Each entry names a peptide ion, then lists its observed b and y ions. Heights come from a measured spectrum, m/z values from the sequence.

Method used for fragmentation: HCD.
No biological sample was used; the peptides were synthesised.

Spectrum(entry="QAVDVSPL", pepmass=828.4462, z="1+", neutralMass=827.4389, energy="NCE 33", peakList=[(200.1030, 52, "b2"), (229.1547, 94, "y2"), (299.1714, 56, "b3"), (316.1867, 43, "y3"), (414.1983, 100, "b4")])

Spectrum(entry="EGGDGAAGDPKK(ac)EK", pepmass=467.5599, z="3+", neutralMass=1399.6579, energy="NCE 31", peakList=[(147.1128, 7, "y1"), (187.0713, 2, "b2"), (244.0928, 16, "b3"), (276.1554, 5, "y2"), (336.2080, 69, "y5^2+"), (393.7214, 7, "y6^2+"), (422.2322, 33, "y7^2+"), (457.7507, 100, "y8^2+"), (487.1783, 2, "b6"), (493.2693, 25, "y9^2+"), (521.7800, 58, "y10^2+"), (574.3559, 6, "y4"), (579.2935, 13, "y11^2+"), (607.8042, 11, "y12^2+"), (636.3149, 8, "y13^2+"), (671.4086, 63, "y5"), (786.4356, 6, "y6"), (843.4570, 24, "y7"), (914.4942, 16, "y8")])

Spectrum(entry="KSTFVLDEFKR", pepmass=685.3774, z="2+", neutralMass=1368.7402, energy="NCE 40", peakList=[(175.1190, 100, "y1"), (216.1343, 9, "b2"), (450.2823, 17, "y3"), (579.3250, 32, "y4"), (694.3519, 21, "y5"), (807.4359, 40, "y6"), (906.5043, 32, "y7"), (1053.5728, 13, "y8"), (1154.6205, 19, "y9"), (1241.6525, 28, "y10")])

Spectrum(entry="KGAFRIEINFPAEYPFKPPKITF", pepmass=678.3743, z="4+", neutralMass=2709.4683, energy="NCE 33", peakList=[(166.0863, 25, "y1"), (186.1237, 3, "b2"), (267.1339, 52, "y2"), (351.7129, 6, "y6^2+"), (401.7321, 6, "b7^2+"), (415.7604, 2, "y7^2+"), (458.2742, 8, "b8^2+"), (508.3130, 2, "y4"), (512.2817, 3, "y13^3+"), (515.2957, 32, "b9^2+"), (537.8209, 16, "y9^2+"), (588.8298, 60, "b10^2+"), (605.3657, 9, "y5"), (619.3526, 8, "y10^2+"), (637.3562, 18, "b11^2+"), (672.8748, 39, "b12^2+"), (702.4185, 100, "y6"), (737.3961, 55, "b13^2+"), (767.9188, 8, "y13^2+"), (802.4570, 8, "b7"), (815.4545, 3, "b21^3+"), (818.9277, 13, "b14^2+"), (830.5134, 14, "y7"), (915.5411, 6, "b8"), (977.5818, 7, "y8"), (1029.5840, 12, "b9"), (1074.6346, 24, "y9"), (1176.6523, 20, "b10"), (1473.7849, 3, "b13")])

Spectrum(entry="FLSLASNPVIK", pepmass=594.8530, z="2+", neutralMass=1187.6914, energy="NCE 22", peakList=[(147.1128, 8, "y1"), (260.1969, 3, "y2"), (261.1598, 57, "b2"), (348.1918, 20, "b3"), (421.2607, 1, "y8^2+"), (456.3181, 6, "y4"), (461.2758, 4, "b4"), (464.7767, 10, "y9^2+"), (521.3188, 4, "y10^2+"), (532.3130, 9, "b5"), (570.3610, 6, "y5"), (619.3450, 2, "b6"), (657.3930, 36, "y6"), (728.4301, 49, "y7"), (733.3879, 1, "b7"), (841.5142, 17, "y8"), (928.5462, 100, "y9"), (1041.6302, 2, "y10"), (1042.5931, 3, "b10")])

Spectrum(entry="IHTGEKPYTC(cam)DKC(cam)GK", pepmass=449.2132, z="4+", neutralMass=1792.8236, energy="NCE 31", peakList=[(147.1128, 8, "y1"), (204.1343, 13, "y2"), (246.6336, 2, "y4^2+"), (251.1503, 78, "b2"), (304.1471, 4, "y5^2+"), (352.1979, 10, "b3"), (364.1649, 30, "y3"), (376.8319, 58, "y9^3+"), (382.2085, 1, "b7^2+"), (384.1624, 6, "y6^2+"), (409.2194, 3, "b4"), (419.5302, 3, "y10^3+"), (434.6862, 22, "y7^2+"), (481.5516, 13, "y12^3+"), (492.2599, 18, "y4"), (515.2342, 56, "y13^3+"), (516.2179, 36, "y8^2+"), (530.9062, 1, "b13^3+"), (538.2620, 13, "b5"), (549.9133, 4, "b14^3+"), (560.9205, 90, "y14^3+"), (564.7443, 100, "y9^2+"), (607.2868, 12, "y5"), (628.7917, 10, "y10^2+"), (651.7928, 1, "b11^2+"), (666.3569, 3, "b6"), (693.3130, 6, "y11^2+"), (721.8238, 18, "y12^2+"), (767.3174, 22, "y6"), (772.3476, 10, "y13^2+"), (868.3652, 29, "y7"), (1031.4285, 10, "y8"), (1128.4812, 12, "y9")])

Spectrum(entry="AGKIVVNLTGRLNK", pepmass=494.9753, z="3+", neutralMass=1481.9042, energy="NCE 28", peakList=[(129.0659, 5, "b2"), (147.1128, 13, "y1"), (257.1608, 27, "b3"), (261.1557, 5, "y2"), (284.6945, 1, "b6^2+"), (294.1848, 2, "y5^2+"), (341.7159, 15, "b7^2+"), (344.7086, 21, "y6^2+"), (370.2449, 39, "b4"), (374.2398, 2, "y3"), (398.2580, 5, "b8^2+"), (401.2507, 13, "y7^2+"), (448.7818, 4, "b9^2+"), (458.2722, 24, "y8^2+"), (469.3133, 30, "b5"), (507.8064, 36, "y9^2+"), (530.3409, 2, "y4"), (555.3431, 4, "b11^2+"), (557.3406, 90, "y10^2+"), (568.3817, 25, "b6"), (587.3624, 45, "y5"), (611.8851, 4, "b12^2+"), (613.8826, 100, "y11^2+"), (668.9066, 8, "b13^2+"), (677.9301, 16, "y12^2+"), (682.4246, 35, "b7"), (688.4100, 81, "y6"), (706.4408, 11, "y13^2+"), (795.5087, 7, "b8"), (801.4941, 18, "y7"), (915.5370, 18, "y8"), (1014.6055, 7, "y9")])

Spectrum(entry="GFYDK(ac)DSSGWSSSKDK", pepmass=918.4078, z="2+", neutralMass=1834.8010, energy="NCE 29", peakList=[(147.1128, 14, "y1"), (205.0972, 29, "b2"), (262.1397, 32, "y2"), (368.1605, 16, "b3"), (390.2347, 11, "y3"), (477.2667, 24, "y4"), (483.1874, 19, "b4"), (500.2064, 4, "b9^2+"), (534.7515, 4, "y10^2+"), (564.2988, 25, "y5"), (651.3308, 68, "y6"), (653.2930, 18, "b5"), (677.3177, 52, "y12^2+"), (734.8312, 51, "y13^2+"), (768.3199, 16, "b6"), (816.3629, 97, "y14^2+"), (837.4101, 15, "y7"), (889.8970, 16, "y15^2+"), (894.4316, 47, "y8"), (981.4636, 45, "y9"), (1068.4956, 96, "y10"), (1183.5226, 100, "y11"), (1353.6281, 35, "y12"), (1468.6550, 36, "y13"), (1631.7184, 7, "y14")])

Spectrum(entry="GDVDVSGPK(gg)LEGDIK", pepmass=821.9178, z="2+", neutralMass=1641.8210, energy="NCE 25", peakList=[(147.1128, 7, "y1"), (173.0557, 2, "b2"), (260.1969, 16, "y2"), (272.1241, 8, "b3"), (375.2238, 2, "y3"), (387.1510, 45, "b4"), (432.2453, 13, "y4"), (486.2195, 30, "b5"), (507.2849, 4, "y8^2+"), (535.7957, 8, "y9^2+"), (561.2878, 10, "y5"), (573.2515, 15, "b6"), (579.3117, 16, "y10^2+"), (628.8459, 16, "y11^2+"), (630.2729, 5, "b7"), (674.3719, 10, "y6"), (686.3594, 17, "y12^2+"), (735.8936, 19, "y13^2+"), (793.4070, 5, "y14^2+"), (916.5098, 2, "y7"), (969.4636, 5, "b9"), (1013.5626, 29, "y8"), (1070.5841, 58, "y9"), (1082.5476, 5, "b10"), (1157.6161, 100, "y10"), (1211.5902, 6, "b11"), (1256.6844, 11, "y11"), (1371.7114, 8, "y12"), (1383.6387, 10, "b13"), (1496.7228, 4, "b14")])

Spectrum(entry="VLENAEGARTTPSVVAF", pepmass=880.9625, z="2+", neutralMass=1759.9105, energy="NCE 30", peakList=[(166.0863, 100, "y1"), (213.1598, 63, "b2"), (237.1234, 71, "y2"), (342.2024, 23, "b3"), (527.2824, 29, "b5"), (571.7936, 28, "b11^2+"), (619.3450, 29, "y6"), (663.8361, 38, "b13^2+"), (713.3702, 29, "b14^2+"), (1105.6000, 42, "y11"), (1142.5801, 95, "b11"), (1234.6426, 28, "y12"), (1326.6648, 35, "b13"), (1425.7333, 56, "b14"), (1524.8016, 31, "b15")])